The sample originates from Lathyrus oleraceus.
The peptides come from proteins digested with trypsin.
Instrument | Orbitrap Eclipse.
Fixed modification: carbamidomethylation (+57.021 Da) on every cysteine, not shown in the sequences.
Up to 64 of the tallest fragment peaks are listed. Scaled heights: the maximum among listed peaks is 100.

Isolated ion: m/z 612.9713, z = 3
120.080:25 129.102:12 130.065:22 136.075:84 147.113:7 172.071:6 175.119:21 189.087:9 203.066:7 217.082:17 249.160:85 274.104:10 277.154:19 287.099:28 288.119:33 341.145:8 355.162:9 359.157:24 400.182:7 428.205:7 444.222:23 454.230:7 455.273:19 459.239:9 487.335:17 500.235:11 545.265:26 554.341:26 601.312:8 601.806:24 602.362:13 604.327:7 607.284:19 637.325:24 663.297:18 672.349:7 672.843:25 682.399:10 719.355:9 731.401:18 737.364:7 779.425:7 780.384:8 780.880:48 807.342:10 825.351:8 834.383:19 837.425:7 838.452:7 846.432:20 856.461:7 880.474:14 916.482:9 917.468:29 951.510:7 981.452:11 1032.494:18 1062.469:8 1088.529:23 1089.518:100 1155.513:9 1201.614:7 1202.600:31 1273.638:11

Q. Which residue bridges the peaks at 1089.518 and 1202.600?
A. Here the gap is 113.082, a match for leucine or isoleucine (L/I) with its residue mass of 113.084.

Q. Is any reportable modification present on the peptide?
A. Yes. Modification list: deamidation on N11.

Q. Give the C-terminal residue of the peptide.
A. Arginine, R.

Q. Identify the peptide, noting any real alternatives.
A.
1. YLSEAALGDAN(+0.98)EDAIKR - 0.99

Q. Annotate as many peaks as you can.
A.
1089.52 y10
249.16 a2
136.08 Imm-Y
780.88 y15++
288.12 internal SEA
1202.60 y11
917.47 y8
545.27 y10++
672.84 y13++
601.81 y11++
637.33 y12++
359.16 internal SEAA
175.12 y1
846.43 y7
277.15 b2
1032.49 y9
731.40 y6
487.34 y4
217.08 internal SE
602.36 y5
1273.64 y12
459.24 y8++
189.09 internal SE-CO
837.43 y16++
737.36 y14++